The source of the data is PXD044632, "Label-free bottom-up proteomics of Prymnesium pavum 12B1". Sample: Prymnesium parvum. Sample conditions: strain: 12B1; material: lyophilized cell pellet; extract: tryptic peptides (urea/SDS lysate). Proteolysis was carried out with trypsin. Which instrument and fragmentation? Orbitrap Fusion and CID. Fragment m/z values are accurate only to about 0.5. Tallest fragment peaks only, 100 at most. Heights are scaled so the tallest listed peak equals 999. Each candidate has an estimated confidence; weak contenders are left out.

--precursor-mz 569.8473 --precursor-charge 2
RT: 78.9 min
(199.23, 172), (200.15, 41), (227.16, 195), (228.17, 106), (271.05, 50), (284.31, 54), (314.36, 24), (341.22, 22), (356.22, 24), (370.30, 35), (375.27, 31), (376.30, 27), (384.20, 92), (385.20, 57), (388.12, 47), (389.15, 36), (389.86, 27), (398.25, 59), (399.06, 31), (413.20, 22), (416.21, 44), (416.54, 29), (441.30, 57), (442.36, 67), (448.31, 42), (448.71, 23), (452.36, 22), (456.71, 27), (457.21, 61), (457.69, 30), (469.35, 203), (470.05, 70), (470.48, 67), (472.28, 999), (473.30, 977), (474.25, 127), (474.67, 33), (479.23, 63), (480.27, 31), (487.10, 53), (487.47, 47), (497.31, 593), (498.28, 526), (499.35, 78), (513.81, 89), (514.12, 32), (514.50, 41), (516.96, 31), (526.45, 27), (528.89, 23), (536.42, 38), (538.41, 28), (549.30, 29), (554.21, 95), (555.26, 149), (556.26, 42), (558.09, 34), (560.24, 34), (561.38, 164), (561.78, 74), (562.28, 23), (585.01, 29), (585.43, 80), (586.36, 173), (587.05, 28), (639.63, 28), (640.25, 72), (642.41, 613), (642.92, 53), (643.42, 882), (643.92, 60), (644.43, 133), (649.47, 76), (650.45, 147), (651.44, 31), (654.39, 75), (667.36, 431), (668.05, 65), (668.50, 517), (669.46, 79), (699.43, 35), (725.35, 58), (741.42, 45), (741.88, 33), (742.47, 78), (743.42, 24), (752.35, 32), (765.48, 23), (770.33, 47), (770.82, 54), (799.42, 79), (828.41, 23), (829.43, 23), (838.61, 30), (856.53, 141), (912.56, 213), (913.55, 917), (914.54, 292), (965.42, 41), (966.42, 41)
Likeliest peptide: ILGGGVGIPTVR
ID confidence: near certain
Elemental formula: C51H91N15O14; Monoisotopic mass: 1137.6870 Da; Precursor error: -6.1 ppm; Share of listed intensity explained: 32%; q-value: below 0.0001; Protein's organism: Prymnesium parvum; Observed mass: 1137.680 Da; Stretches of unproven order: T10-R12
Peaks accounted for:
199.23	a2+
227.16	b2+
341.22	b4+
370.30	a5+
375.27	y3+
398.25	b5+
469.35	a6+
472.28	y4+
497.31	b6+
554.21	b7+
585.43	y5+
642.41	y6+
649.47	b8-H2O+
667.36	b8+
741.42	y7+
912.56	y10+